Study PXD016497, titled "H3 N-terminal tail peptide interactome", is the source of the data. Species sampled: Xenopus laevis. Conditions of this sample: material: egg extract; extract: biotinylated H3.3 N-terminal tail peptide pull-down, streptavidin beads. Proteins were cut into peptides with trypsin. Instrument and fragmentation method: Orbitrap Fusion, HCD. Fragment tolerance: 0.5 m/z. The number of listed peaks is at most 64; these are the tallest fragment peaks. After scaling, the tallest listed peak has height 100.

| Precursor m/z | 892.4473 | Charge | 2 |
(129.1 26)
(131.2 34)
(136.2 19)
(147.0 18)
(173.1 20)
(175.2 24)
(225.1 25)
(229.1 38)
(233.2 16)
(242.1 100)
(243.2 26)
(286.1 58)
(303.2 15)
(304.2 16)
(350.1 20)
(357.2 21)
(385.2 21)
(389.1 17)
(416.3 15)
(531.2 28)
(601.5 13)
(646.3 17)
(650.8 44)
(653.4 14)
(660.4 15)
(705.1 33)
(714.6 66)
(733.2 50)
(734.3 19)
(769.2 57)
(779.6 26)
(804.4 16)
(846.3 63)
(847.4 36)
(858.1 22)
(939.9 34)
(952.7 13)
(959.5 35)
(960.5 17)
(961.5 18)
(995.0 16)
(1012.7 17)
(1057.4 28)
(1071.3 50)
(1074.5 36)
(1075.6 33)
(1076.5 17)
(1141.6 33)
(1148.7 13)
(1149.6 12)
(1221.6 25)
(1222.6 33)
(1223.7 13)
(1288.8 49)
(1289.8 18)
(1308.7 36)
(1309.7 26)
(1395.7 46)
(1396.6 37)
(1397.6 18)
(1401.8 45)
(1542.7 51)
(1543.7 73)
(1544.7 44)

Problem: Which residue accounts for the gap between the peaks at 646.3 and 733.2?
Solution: The gap is 86.9, which matches serine (S), residue mass 87.0.

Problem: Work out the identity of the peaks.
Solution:
mz,ion
175.2,y1+
225.1,b2-NH3+
242.1,b2+
385.2,y3-H2O+
389.1,b3+
531.2,y4+
646.3,y5+
733.2,y6+
734.3,y6+ isotope
846.3,y7+
847.4,y7+ isotope
959.5,y8+
960.5,y8+ isotope
1057.4,y9-NH3+
1074.5,y9+
1221.6,y10+
1308.7,y11+
1309.7,y11+ isotope
1395.7,y12+
1396.6,y12+ isotope
1542.7,y13+

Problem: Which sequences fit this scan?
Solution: IQFSSFDILSDQEVR, 0.99